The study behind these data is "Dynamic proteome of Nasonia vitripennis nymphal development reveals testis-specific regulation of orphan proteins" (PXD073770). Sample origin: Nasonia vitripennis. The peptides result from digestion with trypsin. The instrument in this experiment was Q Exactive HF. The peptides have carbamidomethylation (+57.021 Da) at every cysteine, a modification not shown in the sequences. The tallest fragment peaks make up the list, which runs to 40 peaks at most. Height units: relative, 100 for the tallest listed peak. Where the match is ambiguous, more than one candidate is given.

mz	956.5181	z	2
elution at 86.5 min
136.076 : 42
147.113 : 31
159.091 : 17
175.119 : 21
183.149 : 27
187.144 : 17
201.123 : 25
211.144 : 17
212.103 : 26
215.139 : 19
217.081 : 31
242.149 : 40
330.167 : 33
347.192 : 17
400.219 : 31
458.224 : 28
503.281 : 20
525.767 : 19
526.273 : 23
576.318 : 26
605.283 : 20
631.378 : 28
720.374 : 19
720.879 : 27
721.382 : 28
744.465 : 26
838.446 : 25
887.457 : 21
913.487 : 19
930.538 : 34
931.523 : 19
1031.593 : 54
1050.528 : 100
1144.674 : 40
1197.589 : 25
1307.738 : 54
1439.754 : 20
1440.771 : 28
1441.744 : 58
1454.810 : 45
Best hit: TDLQFYLTWLKDQLK, probability 99%
Modifications: none
Chemical formula: C91H138N20O25
Calculated monoisotopic mass: 1911.0142 Da
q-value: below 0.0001
Taxon: Nasonia vitripennis
Precursor neutral mass: 1911.022 Da
Residues whose order the peaks leave open: T1-D2, D12-L14
Identified fragments: 1031.59 -> y8, 1307.74 -> y10, 1454.81 -> y11, 136.08 -> imm. Y, 242.15 -> internal-LQ, 1144.67 -> y9, 930.54 -> y7, 330.17 -> b3, 217.08 -> b2, 147.11 -> y1, 458.22 -> b4, 631.38 -> y5, 744.47 -> y6, 605.28 -> b5, 503.28 -> y4, 215.14 -> internal-LT, 187.14 -> internal-LT-CO, 159.09 -> imm. W
Probable second peptide in the scan: GDKVPNPIQFFEEGNFPDYVMQGIK (3+), giving 400.22 -> b4, 576.32 -> y5, 838.45 -> y7, 1050.53 -> y9